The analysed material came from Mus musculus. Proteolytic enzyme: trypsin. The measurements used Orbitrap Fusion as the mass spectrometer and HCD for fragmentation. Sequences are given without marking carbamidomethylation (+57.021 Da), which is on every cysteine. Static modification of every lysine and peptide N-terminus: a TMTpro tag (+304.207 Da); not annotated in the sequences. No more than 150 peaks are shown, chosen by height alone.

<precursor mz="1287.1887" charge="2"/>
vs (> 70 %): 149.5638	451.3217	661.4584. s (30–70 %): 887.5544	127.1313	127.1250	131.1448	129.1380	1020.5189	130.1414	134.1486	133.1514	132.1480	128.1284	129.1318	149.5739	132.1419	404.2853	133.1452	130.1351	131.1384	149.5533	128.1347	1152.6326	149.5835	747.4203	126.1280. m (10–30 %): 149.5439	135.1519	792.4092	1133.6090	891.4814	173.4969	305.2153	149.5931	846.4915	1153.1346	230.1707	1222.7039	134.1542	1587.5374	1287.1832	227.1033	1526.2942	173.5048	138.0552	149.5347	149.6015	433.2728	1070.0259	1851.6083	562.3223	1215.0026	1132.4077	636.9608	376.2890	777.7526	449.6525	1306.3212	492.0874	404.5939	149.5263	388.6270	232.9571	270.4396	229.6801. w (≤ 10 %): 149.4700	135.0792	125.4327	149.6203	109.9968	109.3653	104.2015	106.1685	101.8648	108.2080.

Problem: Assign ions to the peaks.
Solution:
451.3217 y1 +K
661.4584 y3 +PI
887.5544 y5 +PE
433.2728 b1 +Q
562.3223 b2 +E
792.4092 b4 +TE
891.4814 b5 +V
1020.5189 b6 +E
1133.6090 b7 +L
1287.1832 precursor^2
305.2153 intact tag
126.1280 reporter ion
127.1250 reporter ion
127.1313 reporter ion
128.1284 reporter ion
128.1347 reporter ion
129.1318 reporter ion
129.1380 reporter ion
130.1351 reporter ion
130.1414 reporter ion
131.1384 reporter ion
131.1448 reporter ion
132.1419 reporter ion
132.1480 reporter ion
133.1452 reporter ion
133.1514 reporter ion
134.1486 reporter ion
134.1542 reporter ion
135.1519 reporter ion

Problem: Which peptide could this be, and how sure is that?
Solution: QETEVELYNEFPEPIK
Posterior probability: 0.99

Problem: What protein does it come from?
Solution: Ras-related protein Rab-7a (Rab7a, P51150), residues 176 to 191.

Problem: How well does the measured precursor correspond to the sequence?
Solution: Error +2.7 ppm vs. calculated m/z 1287.1852.

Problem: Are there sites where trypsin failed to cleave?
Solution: Count: 0.